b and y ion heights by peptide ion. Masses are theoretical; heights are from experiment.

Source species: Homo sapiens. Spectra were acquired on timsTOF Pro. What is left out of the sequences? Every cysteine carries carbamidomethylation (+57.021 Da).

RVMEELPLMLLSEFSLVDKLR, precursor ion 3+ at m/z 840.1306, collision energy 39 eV
<peaks>
  323.155 = 70 <b5^2>
  416.298 = 37 <y3>
  428.223 = 47 <b7^2>
  484.765 = 60 <b8^2>
  489.293 = 60 <y8^2>
  531.325 = 4 <y4>
  550.286 = 40 <b9^2>
  606.828 = 100 <b10^2>
  630.393 = 37 <y5>
  653.872 = 44 <y11^2>
  663.370 = 70 <b11^2>
  830.509 = 34 <y7>
  888.457 = 51 <b15^2>
  968.523 = 25 <b8>
  977.578 = 25 <y8>
  1099.564 = 28 <b9>
  1106.620 = 30 <y9>
  1193.652 = 20 <y10>
  1212.648 = 20 <b10>
  1306.737 = 36 <y11>
  1419.821 = 33 <y12>
</peaks>

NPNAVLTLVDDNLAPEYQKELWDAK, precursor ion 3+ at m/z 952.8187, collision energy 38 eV
<peaks>
  333.177 = 59 <y3>
  397.183 = 100 <b4>
  496.251 = 83 <b5>
  519.256 = 58 <y4>
  609.336 = 22 <b6>
  710.383 = 58 <b7>
  1124.560 = 74 <y19^2>
  1180.600 = 55 <y9>
  1181.102 = 65 <y20^2>
  1230.636 = 70 <y21^2>
  1266.155 = 60 <y22^2>
</peaks>

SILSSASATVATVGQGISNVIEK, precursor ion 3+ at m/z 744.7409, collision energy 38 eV
<peaks>
  314.207 = 100 <b3>
  401.239 = 93 <b4>
  488.308 = 73 <y4>
  494.277 = 83 <y9^2>
  572.322 = 12 <y11^2>
  646.341 = 75 <b7>
  658.364 = 56 <y13^2>
  689.383 = 50 <y6>
  802.467 = 62 <y7>
  859.488 = 29 <y8>
  917.494 = 17 <b10>
  987.547 = 60 <y9>
  1044.568 = 50 <y10>
  1089.579 = 55 <b12>
  1244.684 = 24 <y12>
  1315.722 = 17 <y13>
</peaks>

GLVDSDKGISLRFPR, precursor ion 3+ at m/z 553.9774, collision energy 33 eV
<peaks>
  419.240 = 30 <y3>
  537.333 = 98 <y9^2>
  638.362 = 100 <y11^2>
  695.875 = 94 <y12^2>
  745.410 = 53 <y13^2>
  772.384 = 27 <b8>
  775.457 = 17 <y6>
</peaks>

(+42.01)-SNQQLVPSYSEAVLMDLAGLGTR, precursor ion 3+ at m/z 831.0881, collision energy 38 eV
<peaks>
  503.294 = 38 <y5>
  574.331 = 72 <y6>
  673.361 = 76 <y13^2>
  890.451 = 53 <y17^2>
  939.985 = 91 <y18^2>
  1059.510 = 100 <b9>
</peaks>

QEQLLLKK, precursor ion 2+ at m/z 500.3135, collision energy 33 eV
<peaks>
  258.108 = 79 <b2>
  275.208 = 100 <y2>
  386.167 = 43 <b3>
  501.376 = 99 <y4>
  614.460 = 57 <y5>
  742.519 = 80 <y6>
</peaks>

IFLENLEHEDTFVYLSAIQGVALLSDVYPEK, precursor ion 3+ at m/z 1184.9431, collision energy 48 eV
<peaks>
  373.208 = 42 <y3>
  536.271 = 63 <y4>
  750.367 = 40 <y6>
  794.388 = 51 <b13^2>
  837.399 = 38 <y7>
  875.920 = 41 <b14^2>
  901.999 = 58 <y17^2>
  975.978 = 100 <b16^2>
  1063.567 = 47 <y9>
  1132.068 = 46 <b19^2>
  1134.604 = 36 <y10>
  1160.578 = 51 <b20^2>
  1290.694 = 83 <y12>
</peaks>

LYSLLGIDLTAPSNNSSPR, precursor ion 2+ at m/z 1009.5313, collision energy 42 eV
<peaks>
  359.204 = 63 <y3>
  364.187 = 32 <b3>
  477.271 = 65 <b4>
  590.355 = 56 <b5>
  647.376 = 52 <b6>
  674.322 = 69 <y6>
  760.460 = 17 <b7>
  761.354 = 44 <y7>
  858.406 = 100 <y8>
  875.487 = 21 <b8>
  929.444 = 60 <y9>
  988.571 = 25 <b9>
  1030.491 = 59 <y10>
  1089.619 = 75 <b10>
  1258.602 = 39 <y12>
  1371.686 = 21 <y13>
  1428.708 = 18 <y14>
</peaks>

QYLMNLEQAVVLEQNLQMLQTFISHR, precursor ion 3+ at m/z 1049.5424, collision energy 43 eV
<peaks>
  292.129 = 50 <b2>
  405.213 = 33 <b3>
  512.294 = 21 <y4>
  536.254 = 65 <b4>
  650.297 = 78 <b5>
  760.410 = 67 <y6>
  763.381 = 50 <b6>
  888.469 = 34 <y7>
  1001.553 = 25 <y8>
  1028.554 = 91 <y17^2>
  1064.073 = 88 <y18^2>
  1091.519 = 45 <b9>
  1128.102 = 100 <y19^2>
  1192.623 = 61 <y20^2>
  1306.187 = 48 <y22^2>
</peaks>

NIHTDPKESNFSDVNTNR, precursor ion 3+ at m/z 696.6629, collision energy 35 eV
<peaks>
  365.193 = 67 <b3>
  390.210 = 58 <y3>
  476.728 = 53 <y8^2>
  504.252 = 44 <y4>
  568.770 = 64 <b10^2>
  581.268 = 17 <b5>
  603.321 = 100 <y5>
  685.820 = 93 <b12^2>
  705.834 = 70 <y12^2>
  718.348 = 55 <y6>
  754.360 = 49 <y13^2>
  805.380 = 42 <y7>
  811.874 = 69 <y14^2>
  930.927 = 36 <y16^2>
  952.448 = 65 <y8>
  1022.490 = 56 <b9>
</peaks>

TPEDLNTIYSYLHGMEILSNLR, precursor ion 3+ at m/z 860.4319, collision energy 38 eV
<peaks>
  402.246 = 43 <y3>
  443.177 = 80 <b4>
  556.261 = 63 <b5>
  585.308 = 77 <y10^2>
  641.850 = 89 <y11^2>
  670.304 = 47 <b6>
  848.430 = 59 <y14^2>
  904.972 = 100 <y15^2>
  975.529 = 44 <y8>
  1012.517 = 86 <y17^2>
  1069.059 = 64 <y18^2>
  1169.609 = 9 <y10>
</peaks>

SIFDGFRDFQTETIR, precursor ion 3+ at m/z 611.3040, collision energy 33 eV
<peaks>
  518.293 = 31 <y4>
  619.341 = 39 <y5>
  685.347 = 100 <y11^2>
  742.860 = 53 <y12^2>
  747.400 = 33 <y6>
  816.394 = 79 <y13^2>
  894.468 = 29 <y7>
</peaks>

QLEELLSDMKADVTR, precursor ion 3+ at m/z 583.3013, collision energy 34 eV
<peaks>
  345.201 = 100 <y6^2>
  371.193 = 59 <b3>
  375.235 = 87 <y3>
  490.262 = 57 <y4>
  511.750 = 86 <y9^2>
  561.299 = 93 <y5>
  568.292 = 88 <y10^2>
  624.834 = 87 <y11^2>
  689.356 = 71 <y12^2>
  689.394 = 35 <y6>
  820.435 = 17 <y7>
  935.461 = 73 <y8>
  1022.494 = 87 <y9>
  1135.578 = 58 <y10>
  1248.662 = 51 <y11>
</peaks>